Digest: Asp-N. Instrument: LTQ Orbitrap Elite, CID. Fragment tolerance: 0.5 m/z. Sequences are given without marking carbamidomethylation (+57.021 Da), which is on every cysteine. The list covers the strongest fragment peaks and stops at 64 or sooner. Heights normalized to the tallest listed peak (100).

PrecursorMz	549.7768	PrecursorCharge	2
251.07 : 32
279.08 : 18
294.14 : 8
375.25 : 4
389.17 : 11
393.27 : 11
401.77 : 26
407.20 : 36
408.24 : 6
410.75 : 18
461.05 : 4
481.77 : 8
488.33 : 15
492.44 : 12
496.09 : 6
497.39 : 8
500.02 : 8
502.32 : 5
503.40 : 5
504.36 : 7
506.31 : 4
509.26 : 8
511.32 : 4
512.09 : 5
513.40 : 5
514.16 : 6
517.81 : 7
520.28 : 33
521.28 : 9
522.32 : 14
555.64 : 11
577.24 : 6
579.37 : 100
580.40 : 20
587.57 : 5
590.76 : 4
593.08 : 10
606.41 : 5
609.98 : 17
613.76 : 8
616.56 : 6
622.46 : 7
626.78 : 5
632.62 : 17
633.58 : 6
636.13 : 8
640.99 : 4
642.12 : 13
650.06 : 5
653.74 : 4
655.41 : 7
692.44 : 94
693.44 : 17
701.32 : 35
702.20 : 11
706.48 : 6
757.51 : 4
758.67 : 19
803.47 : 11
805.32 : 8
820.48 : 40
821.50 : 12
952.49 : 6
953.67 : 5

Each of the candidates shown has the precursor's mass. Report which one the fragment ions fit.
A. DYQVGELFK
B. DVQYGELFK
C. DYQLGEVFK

Option: C; peptide: DYQLGEVFK.

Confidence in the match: confident
Peak labels: 251.07 -> a2, 279.08 -> b2, 294.14 -> y2, 375.25 -> y3-H2O, 389.17 -> b3-H2O, 393.27 -> y3, 401.77 -> y7-H2O++, 407.20 -> b3, 408.24 -> b3 13C, 410.75 -> y7++, 492.44 -> y8++, 502.32 -> b4-H2O, 504.36 -> y4-H2O, 520.28 -> b4, 521.28 -> b4 13C, 522.32 -> y4, 577.24 -> b5, 579.37 -> y5, 580.40 -> y5 13C, 692.44 -> y6, 693.44 -> y6 13C, 706.48 -> b6, 803.47 -> y7-NH3, 805.32 -> b7, 820.48 -> y7, 821.50 -> y7 13C, 952.49 -> b8